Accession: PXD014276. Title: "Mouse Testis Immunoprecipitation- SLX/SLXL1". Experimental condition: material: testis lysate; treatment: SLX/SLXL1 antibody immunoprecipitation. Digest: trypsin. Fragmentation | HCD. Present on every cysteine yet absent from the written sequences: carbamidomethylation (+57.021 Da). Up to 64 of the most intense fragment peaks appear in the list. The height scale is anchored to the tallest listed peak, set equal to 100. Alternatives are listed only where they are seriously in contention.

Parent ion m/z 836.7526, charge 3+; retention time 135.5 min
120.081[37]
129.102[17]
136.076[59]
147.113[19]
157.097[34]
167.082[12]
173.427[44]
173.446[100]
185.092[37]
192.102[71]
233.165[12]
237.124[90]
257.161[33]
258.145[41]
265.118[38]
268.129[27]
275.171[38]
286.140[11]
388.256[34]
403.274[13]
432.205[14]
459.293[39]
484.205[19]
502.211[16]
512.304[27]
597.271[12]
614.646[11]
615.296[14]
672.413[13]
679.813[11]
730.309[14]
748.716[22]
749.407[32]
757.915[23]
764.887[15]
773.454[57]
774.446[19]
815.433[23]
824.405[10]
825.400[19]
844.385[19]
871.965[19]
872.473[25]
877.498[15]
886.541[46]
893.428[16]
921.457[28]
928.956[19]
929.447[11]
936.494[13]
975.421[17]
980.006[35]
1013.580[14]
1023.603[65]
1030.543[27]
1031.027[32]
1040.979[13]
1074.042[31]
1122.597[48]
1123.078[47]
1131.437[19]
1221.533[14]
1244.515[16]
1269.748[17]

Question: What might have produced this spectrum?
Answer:
1) YTPSTSELDNMFVHLTNVAIQK (0.99)

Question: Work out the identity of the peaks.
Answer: imm F = 120.08 | y1-H2O = 129.10 | imm Y = 136.08 | y1 = 147.11 | int PS-CO = 157.10 | int PS-H2O = 167.08 | int PS = 185.09 | a2 = 237.12 | y2-H2O = 257.16 | y2-NH3 = 258.15 | b2 = 265.12 | int TPS-H2O = 268.13 | y2 = 275.17 | int TPS = 286.14 | y3 = 388.26 | y4 = 459.29 | y9++ = 512.30 | y6 = 672.41 | y20+++ = 748.72 | y13-NH3++ = 749.41 | y13++ = 757.92 | y7 = 773.45 | y14++ = 815.43 | y15++ = 871.97 | y15++ isotope = 872.47 | y8 = 886.54 | y16++ = 936.49 | y17++ = 980.01 | y9 = 1023.60 | y18++ = 1030.54 | y19++ = 1074.04 | b11-H2O = 1221.53 | y11 = 1269.75